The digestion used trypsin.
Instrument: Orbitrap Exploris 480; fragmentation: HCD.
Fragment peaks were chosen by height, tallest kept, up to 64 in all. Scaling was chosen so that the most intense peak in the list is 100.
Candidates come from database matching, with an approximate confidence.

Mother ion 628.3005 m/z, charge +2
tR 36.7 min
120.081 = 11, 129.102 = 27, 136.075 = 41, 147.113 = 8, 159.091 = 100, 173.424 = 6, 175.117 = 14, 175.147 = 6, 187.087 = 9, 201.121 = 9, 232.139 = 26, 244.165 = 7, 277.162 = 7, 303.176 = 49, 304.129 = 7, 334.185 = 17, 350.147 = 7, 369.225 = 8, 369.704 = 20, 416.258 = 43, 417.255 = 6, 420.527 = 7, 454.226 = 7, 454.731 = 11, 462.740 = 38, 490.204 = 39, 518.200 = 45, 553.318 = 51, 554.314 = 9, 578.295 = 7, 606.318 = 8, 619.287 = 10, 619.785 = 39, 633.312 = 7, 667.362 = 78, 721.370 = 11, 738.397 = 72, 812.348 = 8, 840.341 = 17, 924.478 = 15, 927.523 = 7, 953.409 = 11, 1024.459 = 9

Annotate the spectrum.
175.117 -> y(1) +R; 232.139 -> y(2) +G; 303.176 -> y(3) +A; 416.258 -> y(4) +L; 553.318 -> y(5) +H; 277.162 -> y(5)^2+; 667.362 -> y(6) +N; 334.185 -> y(6)^2+; 738.397 -> y(7) +A; 369.704 -> y(7)^2+; 924.478 -> y(8) +W; 462.740 -> y(8)^2+; 518.200 -> b(4); 840.341 -> b(7) +ANH; 953.409 -> b(8) +L; 1024.459 -> b(9) +A; 721.370 -> y(7)-17; 454.226 -> y(8)-17^2+; 304.129 -> a(3); 490.204 -> a(4); 812.348 -> a(7); 619.287 -> precursor-18^2+; 619.785 -> precursor-17^2+; 350.147 -> internal YW; 136.075 -> immonium Y; 159.091 -> immonium W

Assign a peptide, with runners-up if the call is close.
1. [-17.0265]-QGYWANHLAGR [very high, 99%]